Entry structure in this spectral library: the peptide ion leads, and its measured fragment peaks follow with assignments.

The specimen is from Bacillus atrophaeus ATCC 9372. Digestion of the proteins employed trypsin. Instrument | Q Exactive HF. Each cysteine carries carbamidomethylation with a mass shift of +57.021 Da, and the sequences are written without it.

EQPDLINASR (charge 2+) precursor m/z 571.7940
84.045 (I=0.151) <E-H2O immonium>
84.081 (I=0.227)
86.097 (I=1.000) <L/I immonium>
102.055 (I=0.088) <a1>
110.071 (I=0.529)
120.081 (I=0.132)
129.066 (I=0.105)
129.102 (I=0.335)
130.086 (I=0.080)
133.042 (I=0.082)
136.075 (I=0.059)
147.112 (I=0.180)
175.118 (I=0.241) <y1>
183.113 (I=0.062)
185.091 (I=0.056)
185.164 (I=0.080)
195.076 (I=0.064)
200.139 (I=0.123)
213.086 (I=0.144)
234.145 (I=0.066)
240.097 (I=0.105) <b2-H2O>
253.093 (I=0.105)
260.196 (I=0.078)
270.180 (I=0.053)
271.646 (I=0.064)
274.185 (I=0.086)
294.179 (I=0.085)
309.119 (I=0.099)
312.191 (I=0.151)
326.169 (I=0.070) <internal-PDL>
327.128 (I=0.141)
327.167 (I=0.082) <a3>
405.226 (I=0.183)
412.220 (I=0.052)
425.280 (I=0.054)
443.240 (I=0.102) <y8²⁺>
447.228 (I=0.094) <y4>
458.295 (I=0.132)
461.162 (I=0.100)
461.662 (I=0.103)
470.171 (I=0.208)
511.287 (I=0.075)
536.235 (I=0.053)
536.720 (I=0.067)
538.276 (I=0.106)
538.592 (I=0.065)
542.286 (I=0.129)
545.231 (I=0.149)
553.368 (I=0.160)
560.313 (I=0.093) <y5>
567.784 (I=0.142)
610.328 (I=0.145)
624.324 (I=0.177)
653.314 (I=0.071)
670.342 (I=0.149)
672.366 (I=0.073)
673.389 (I=0.108) <y6>
680.868 (I=0.082)
707.362 (I=0.053)
764.831 (I=0.115)
788.417 (I=0.064) <y7>
885.475 (I=0.255) <y8>
929.422 (I=0.159)
1089.449 (I=0.112)
Estimated confidence: 99%

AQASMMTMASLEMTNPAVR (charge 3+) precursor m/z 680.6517
147.112 (I=0.084)
159.092 (I=0.060)
159.113 (I=0.069)
166.050 (I=0.067)
173.128 (I=0.145) <internal-SL-CO>
175.118 (I=0.250) <y1>
183.076 (I=0.200) <b2-NH3>
200.103 (I=0.415) <b2>
201.123 (I=0.064) <internal-SL>
205.100 (I=0.065) <internal-MT-CO>
215.139 (I=0.072) <internal-LE-CO>
216.097 (I=0.064) <internal-TN>
221.641 (I=0.052) <y4²⁺>
233.094 (I=0.115) <internal-MT>
243.134 (I=0.110) <internal-LE>
244.165 (I=0.062)
271.140 (I=0.121) <b3>
272.106 (I=0.111) <internal-ASM-H2O>
274.085 (I=0.146)
274.187 (I=0.061) <y2>
290.117 (I=0.081) <internal-ASM>
294.181 (I=0.114)
330.165 (I=0.054) <internal-SLE>
352.152 (I=0.056)
359.171 (I=0.124)
373.154 (I=0.072)
387.170 (I=0.229)
425.250 (I=0.110) <y4-NH3>
442.276 (I=0.686) <y4>
444.219 (I=0.056)
489.213 (I=0.065) <b5>
504.192 (I=0.092)
556.320 (I=0.519) <y5>
620.254 (I=0.052) <b6>
635.237 (I=0.073)
657.366 (I=0.805) <y6>
703.288 (I=0.194) <b7-H2O>
704.280 (I=0.107)
721.299 (I=0.157) <b7>
753.409 (I=0.070)
758.380 (I=0.122)
759.370 (I=0.052)
770.392 (I=0.055) <y7-H2O>
773.346 (I=0.053)
774.336 (I=0.077)
788.407 (I=0.891) <y7>
834.330 (I=0.098) <b8-H2O>
852.343 (I=0.080) <b8>
868.443 (I=0.100)
871.426 (I=0.190)
886.424 (I=0.068)
887.424 (I=0.079)
899.439 (I=0.154) <y8-H2O>
905.368 (I=0.055) <b9-H2O>
917.449 (I=1.000) <y8>
981.517 (I=0.055)
992.401 (I=0.114) <b10-H2O>
1030.532 (I=0.220) <y9>
1099.555 (I=0.060) <y10-H2O>
1117.565 (I=0.326) <y10>
1129.550 (I=0.117)
1188.606 (I=0.169) <y11>
1319.632 (I=0.058) <y12>
1420.681 (I=0.054) <y13>
Estimated confidence: 99%